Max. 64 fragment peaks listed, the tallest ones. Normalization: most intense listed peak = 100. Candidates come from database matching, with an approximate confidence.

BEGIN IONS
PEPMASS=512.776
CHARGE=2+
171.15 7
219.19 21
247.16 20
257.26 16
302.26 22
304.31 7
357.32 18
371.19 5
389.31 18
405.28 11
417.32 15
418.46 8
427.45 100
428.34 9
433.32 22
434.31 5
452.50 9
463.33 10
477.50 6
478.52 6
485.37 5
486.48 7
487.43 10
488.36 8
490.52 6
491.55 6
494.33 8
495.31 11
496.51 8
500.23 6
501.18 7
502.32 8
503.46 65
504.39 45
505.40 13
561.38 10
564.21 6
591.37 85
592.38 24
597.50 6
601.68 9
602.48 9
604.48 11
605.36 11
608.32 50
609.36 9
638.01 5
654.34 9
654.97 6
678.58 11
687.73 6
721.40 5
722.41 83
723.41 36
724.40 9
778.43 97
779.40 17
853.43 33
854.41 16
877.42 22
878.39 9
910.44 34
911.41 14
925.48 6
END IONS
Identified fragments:
219.19	a2
247.16	b2
304.31	b3
417.32	b4
463.33	y8 2+
503.46	parent-H2O 2+
564.21	b5
608.32	y5
609.36	y5 M+1
721.40	y6
778.43	y7
779.40	y7 M+1
925.48	y8
Top hit: VFGIFENAK
P(correct): 0.90
Chemical formula: C49H73N11O13
Monoisotopic mass: 1023.5389 Da
Share of listed intensity explained: 27%
Bonds covered: 5 of 8
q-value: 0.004
Observed mass: 1023.537 Da
Order not fixed by the main ion series: E6-K9

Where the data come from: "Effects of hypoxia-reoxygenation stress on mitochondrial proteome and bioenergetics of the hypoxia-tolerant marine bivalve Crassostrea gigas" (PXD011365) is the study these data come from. The sample under study is from Magallana gigas. Cleaved with trypsin. Expect fragment mass errors of up to 0.5 m/z.